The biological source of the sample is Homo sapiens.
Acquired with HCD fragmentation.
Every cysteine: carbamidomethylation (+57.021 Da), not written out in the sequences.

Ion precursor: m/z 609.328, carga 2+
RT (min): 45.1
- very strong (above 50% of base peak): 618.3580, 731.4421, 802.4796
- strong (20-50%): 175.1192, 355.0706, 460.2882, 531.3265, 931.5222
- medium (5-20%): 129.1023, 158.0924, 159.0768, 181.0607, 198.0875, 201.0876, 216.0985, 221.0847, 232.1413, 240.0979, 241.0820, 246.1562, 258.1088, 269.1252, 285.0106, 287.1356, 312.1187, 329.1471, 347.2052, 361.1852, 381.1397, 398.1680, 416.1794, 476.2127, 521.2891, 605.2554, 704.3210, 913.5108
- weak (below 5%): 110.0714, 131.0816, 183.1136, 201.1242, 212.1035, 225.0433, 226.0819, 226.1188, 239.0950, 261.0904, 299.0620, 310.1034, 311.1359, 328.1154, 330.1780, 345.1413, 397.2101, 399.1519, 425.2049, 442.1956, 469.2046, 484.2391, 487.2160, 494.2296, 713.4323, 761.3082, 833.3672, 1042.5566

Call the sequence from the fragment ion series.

A neutral mass of 1216.641 Da follows from the precursor at m/z 609.328 with charge 2+.

The y series goes from the C-terminus, and its starting value is water plus a proton (19.018):
y1 175.1192: +156.1014 = R
y2 246.1562: +71.0370 = A
y3 347.2052: +101.0490 = T
y4 460.2882: +113.0830 = L/I
y5 531.3265: +71.0383 = A
y6 618.3580: +87.0315 = S
y7 731.4421: +113.0841 = L/I
y8 802.4796: +71.0375 = A
y9 931.5222: +129.0426 = E
Going from the last y ion to the whole peptide (MH+): 286.13 = residues not identified by this step

b ions read from the N-terminal end; the starting point is a proton (1.007):
b2 159.0768: +158.0695 = perhaps A + S, or G + T (order unknown)
b3 287.1356: +128.0588 = Q
b4 416.1794: +129.0438 = E
b5 487.2160: +71.0366 = A

From these steps alone: (158.0695 Da)QEALSALTAR. L is written for L/I.

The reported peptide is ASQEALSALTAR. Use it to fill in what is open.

158.0695 = AS (calculated 158.069)
Whole peptide: calculated 1216.641 Da, measured 1216.641.

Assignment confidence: confident
Explained peaks: 618.3580 is y6 | 731.4421 is y7 | 802.4796 is y8 | 931.5222 is y9 | 531.3265 is y5 | 460.2882 is y4 | 175.1192 is y1 | 347.2052 is y3 | 258.1088 is int QE | 216.0985 is int SQ | 269.1252 is b3-H2O | 240.0979 is int QE-H2O | 329.1471 is int QEA | 521.2891 is y10-H2O^2 | 416.1794 is b4 | 198.0875 is int SQ-H2O | 398.1680 is b4-H2O | 159.0768 is b2 | 246.1562 is y2 | 913.5108 is y9-H2O | 158.0924 is y1-NH3 | 201.0876 is int EA | 287.1356 is b3 | 469.2046 is b5-H2O | 330.1780 is y3-NH3 | 311.1359 is int QEA-H2O | 345.1413 is int SQE | 399.1519 is b4-NH3 | 487.2160 is b5 | 131.0816 is a2 | 1042.5566 is y10-NH3 | 201.1242 is int LS | 183.1136 is int LS-H2O | 713.4323 is y7-H2O